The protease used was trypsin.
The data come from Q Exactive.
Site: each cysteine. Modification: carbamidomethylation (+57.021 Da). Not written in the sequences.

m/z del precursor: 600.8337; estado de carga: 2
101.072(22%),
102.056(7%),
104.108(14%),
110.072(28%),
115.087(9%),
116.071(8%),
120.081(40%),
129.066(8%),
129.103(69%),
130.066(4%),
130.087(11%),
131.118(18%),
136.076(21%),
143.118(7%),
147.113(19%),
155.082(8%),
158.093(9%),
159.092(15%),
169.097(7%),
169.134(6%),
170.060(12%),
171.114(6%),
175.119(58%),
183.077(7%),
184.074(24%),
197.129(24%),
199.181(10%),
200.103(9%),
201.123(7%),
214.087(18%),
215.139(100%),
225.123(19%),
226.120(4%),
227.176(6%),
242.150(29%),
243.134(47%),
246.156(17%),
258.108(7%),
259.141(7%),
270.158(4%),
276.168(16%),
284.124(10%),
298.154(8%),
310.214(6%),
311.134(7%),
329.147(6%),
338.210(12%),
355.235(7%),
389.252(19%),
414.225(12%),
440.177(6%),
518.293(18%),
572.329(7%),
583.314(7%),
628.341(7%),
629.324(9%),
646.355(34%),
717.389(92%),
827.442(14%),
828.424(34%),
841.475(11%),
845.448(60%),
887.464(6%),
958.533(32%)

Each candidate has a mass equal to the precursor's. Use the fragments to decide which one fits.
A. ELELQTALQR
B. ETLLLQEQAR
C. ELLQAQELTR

C, sequence ELLQAQELTR. Tally of matched b and y ions: 3 for A, 3 for B and 9 for C.

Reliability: 99%
Labelled peaks: a2 (215.139); y6 (717.389); y7 (845.448); y1 (175.119); b2 (243.134); y5 (646.355); y7-17 (828.424); y8 (958.533); internal-LQ (242.150); Q immonium (101.072); b2-18 (225.123); y3 (389.252); y4 (518.293); y2 (276.168); y7-18 (827.442); y7-18(2+) (414.225); b3-18 (338.210); internal-LL-28 (199.181); internal-QA (200.103); y5-17 (629.324); y1-17 (158.093); y5-18 (628.341); internal-AQE-18 (311.134); internal-LLQ (355.235); internal-QE (258.108); a1 (102.056); y2-17 (259.141); internal-LL (227.176); internal-AQE (329.147)